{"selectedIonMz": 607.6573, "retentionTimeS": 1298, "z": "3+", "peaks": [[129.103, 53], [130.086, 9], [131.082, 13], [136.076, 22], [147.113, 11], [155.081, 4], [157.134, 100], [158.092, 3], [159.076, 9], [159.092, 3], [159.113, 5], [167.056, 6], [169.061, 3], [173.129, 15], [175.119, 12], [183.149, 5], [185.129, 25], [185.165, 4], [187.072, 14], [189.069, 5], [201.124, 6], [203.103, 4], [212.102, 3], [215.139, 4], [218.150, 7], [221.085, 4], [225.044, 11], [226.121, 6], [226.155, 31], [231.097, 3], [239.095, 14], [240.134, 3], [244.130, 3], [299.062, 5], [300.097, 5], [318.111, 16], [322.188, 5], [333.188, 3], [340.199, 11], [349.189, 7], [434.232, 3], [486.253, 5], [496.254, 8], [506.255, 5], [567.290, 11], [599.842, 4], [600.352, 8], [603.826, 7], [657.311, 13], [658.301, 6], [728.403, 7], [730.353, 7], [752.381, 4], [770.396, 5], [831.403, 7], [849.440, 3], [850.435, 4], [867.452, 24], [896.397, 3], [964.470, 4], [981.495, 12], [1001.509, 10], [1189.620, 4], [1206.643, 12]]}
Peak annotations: [(147.113, "y1"), (218.150, "y2"), (349.189, "y3"), (486.253, "y4"), (657.311, "y6"), (770.396, "y7"), (867.452, "y8"), (434.232, "y8²⁺"), (981.495, "y9"), (1206.643, "y11"), (603.826, "y11²⁺"), (185.129, "b2"), (129.103, "y1-H2O"), (130.086, "y1-NH3"), (201.124, "y2-NH3"), (850.435, "y8-NH3"), (964.470, "y9-NH3"), (1189.620, "y11-NH3"), (157.134, "a2"), (318.111, "internal EGM"), (340.199, "internal PKN")]
Rank 1: AIEGMLPKNPLGNHMAK 99%
Modified residues: none
Monoisotopic mass: 1819.9437 Da
Precursor error: +3.5 ppm
Protein: Large ribosomal subunit protein uL13 (rplM, A0A0K2GC42)
Organism: Nitrospira moscoviensis
Looks chimeric with: SATESVDKGLTYAYTGR (3+), giving b2 159.076, y1 175.119, y3 333.188, y4 496.254, y5 567.290, y6 730.353, y7 831.403, y9 1001.509

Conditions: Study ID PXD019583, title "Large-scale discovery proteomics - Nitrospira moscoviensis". Species of origin: Nitrospira moscoviensis. Experimental condition: strain: M-1; genome: NZ_CP011801.1; material: cells; medium: NOB mineral salts medium with nitrite; setting: membrane bioreactor, steady state; extract: membrane protein fraction (DDM solubilised). Cleaved with trypsin. The mass spectrometer used for acquisition was Q Exactive.